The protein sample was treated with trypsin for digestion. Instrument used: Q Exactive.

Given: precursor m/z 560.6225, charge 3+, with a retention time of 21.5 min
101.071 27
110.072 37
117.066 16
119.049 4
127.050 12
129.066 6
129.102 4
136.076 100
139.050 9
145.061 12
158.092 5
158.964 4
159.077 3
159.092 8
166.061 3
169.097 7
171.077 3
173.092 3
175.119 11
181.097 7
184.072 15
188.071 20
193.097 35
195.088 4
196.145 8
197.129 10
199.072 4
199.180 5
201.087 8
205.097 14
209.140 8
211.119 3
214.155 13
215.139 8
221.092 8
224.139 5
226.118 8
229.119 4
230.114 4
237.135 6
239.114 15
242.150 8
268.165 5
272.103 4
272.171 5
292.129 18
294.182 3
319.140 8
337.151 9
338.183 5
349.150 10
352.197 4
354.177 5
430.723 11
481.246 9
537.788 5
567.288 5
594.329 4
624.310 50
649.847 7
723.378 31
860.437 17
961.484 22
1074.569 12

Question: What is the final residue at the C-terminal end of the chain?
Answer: R (arginine).

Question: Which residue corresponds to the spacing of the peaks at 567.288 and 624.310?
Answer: gap=57.022; residue=glycine (G); residue mass=57.021

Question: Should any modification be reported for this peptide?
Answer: None to report.

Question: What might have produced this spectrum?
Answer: GSGYQIITHVGYQTR, very high, 99%

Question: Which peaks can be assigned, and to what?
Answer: 136.076 (imm(Y)), 624.310 (y5), 110.072 (imm(H)), 193.097 (int GY-CO), 723.378 (y6), 101.071 (imm(Q)), 961.484 (y8), 292.129 (int YQ), 860.437 (y7), 117.066 (a2), 239.114 (int TH), 184.072 (b3-H2O), 214.155 (int QI-CO), 1074.569 (y9), 145.061 (b2), 127.050 (b2-H2O), 430.723 (y7^2+), 175.119 (y1), 349.150 (int GYQ), 197.129 (int IT-H2O), 481.246 (y8^2+), 215.139 (int IT), 221.092 (int GY), 242.150 (int QI), 209.140 (int HV-CO), 649.847 (y11-NH3^2+), 237.135 (int HV), 537.788 (y9^2+), 158.092 (y1-NH3), 338.183 (int THV), 567.288 (y4), 352.197 (int ITH), 230.114 (int QT), 594.329 (y10^2+), 211.119 (int TH-CO)

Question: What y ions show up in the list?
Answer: y1, y4, y5, y6, y7, y8, y9 and y10.